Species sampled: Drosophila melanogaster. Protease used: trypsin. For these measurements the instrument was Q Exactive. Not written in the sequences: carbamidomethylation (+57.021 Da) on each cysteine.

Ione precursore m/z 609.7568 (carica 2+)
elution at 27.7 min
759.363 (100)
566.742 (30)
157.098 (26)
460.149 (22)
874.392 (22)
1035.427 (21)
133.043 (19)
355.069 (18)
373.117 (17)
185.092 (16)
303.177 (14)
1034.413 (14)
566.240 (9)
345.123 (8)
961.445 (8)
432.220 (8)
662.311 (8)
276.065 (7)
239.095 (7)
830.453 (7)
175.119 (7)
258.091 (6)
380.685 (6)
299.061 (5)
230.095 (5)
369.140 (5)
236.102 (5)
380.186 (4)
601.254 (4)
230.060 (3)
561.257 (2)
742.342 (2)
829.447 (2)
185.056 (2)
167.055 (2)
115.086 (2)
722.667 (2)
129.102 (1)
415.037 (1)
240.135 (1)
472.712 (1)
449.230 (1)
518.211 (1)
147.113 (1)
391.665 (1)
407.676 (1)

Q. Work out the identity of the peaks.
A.
y1 +R 175.119
y2 +Q 303.177
y3 +E 432.220
y4 +E 561.257
y5 +T 662.311
y6 +P 759.363
y6^2 380.186
y7 +D 874.392
y8 +C 1034.413
y9^2 +P 566.240
b2 +SP 185.092
b3 +C 345.123
b4 +D 460.149
y6-NH3 742.342
a2 157.098
int PC-CO 230.095
int PC 258.091
int CD 276.065
int PCD 373.117
imm(C(cam)) 133.043

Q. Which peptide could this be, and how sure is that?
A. {"SPCDPTEEQR": "firm, 99%"}

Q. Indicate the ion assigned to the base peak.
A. Identity of m/z 759.363: y6 - the last 6 residues (PTEEQR), charge 1+.

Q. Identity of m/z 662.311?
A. The signal at m/z 662.311 is annotated y5: the last 5 residues (TEEQR), charge 1+.

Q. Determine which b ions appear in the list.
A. b2, b3 and b4.